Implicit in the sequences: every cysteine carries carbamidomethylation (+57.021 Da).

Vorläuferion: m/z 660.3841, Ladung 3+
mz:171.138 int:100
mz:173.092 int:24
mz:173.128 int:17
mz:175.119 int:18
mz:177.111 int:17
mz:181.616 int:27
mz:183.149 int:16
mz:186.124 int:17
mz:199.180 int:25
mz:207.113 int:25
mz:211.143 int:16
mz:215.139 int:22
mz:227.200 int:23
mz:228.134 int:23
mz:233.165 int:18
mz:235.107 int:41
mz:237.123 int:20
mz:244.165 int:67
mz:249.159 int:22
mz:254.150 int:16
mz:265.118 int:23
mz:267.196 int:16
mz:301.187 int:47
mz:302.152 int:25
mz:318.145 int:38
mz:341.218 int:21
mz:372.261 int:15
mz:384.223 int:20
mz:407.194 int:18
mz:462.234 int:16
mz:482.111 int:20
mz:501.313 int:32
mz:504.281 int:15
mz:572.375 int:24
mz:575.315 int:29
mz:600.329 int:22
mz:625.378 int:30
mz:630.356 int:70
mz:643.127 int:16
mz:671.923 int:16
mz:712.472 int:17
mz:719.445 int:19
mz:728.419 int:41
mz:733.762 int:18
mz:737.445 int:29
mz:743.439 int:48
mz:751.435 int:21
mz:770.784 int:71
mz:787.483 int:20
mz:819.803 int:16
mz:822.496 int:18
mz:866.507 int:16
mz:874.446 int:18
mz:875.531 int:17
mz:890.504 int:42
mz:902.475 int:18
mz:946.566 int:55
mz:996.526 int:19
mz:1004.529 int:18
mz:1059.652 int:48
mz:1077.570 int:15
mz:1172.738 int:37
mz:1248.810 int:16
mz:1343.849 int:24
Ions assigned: {"244.165": "y2 +PK", "372.261": "y3 +K", "712.472": "y6 +QVL", "875.531": "y7 +Y", "946.566": "y8 +A", "1059.652": "y9 +I", "1172.738": "y10 +L", "671.923": "y12^2+ +GL", "737.445": "y13^2+ +M", "822.496": "y15^2+ +AV", "173.092": "b2 +AT", "407.194": "b4 +YA", "318.145": "b3-H2O", "902.475": "b9-H2O", "302.152": "int. AVM", "341.218": "int. QVL", "462.234": "int. AYQV", "504.281": "int. YQVL"}
Top candidate: ATYAVMGLLIAYQVLKPK (0.99)
Mods: none
Theoretical neutral mass: 1978.1325 Da
Matched intensity: 29%
Bond coverage: 12 of 17
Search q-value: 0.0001
Taxon: Drosophila melanogaster
Stretches of unproven order: A1-T2, G7-L8, Q13-L15, P17-K18

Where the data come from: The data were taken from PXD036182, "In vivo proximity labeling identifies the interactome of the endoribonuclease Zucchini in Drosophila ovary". The analysed material came from Drosophila melanogaster. Experimental condition: material: ovary; genotype: transgenic Zucchini-TurboID; treatment: bait: Zucchini-TurboID; extract: streptavidin-enriched biotinylated peptides. The protease used was trypsin. Acquisition details: instrument Orbitrap Eclipse, fragmentation HCD.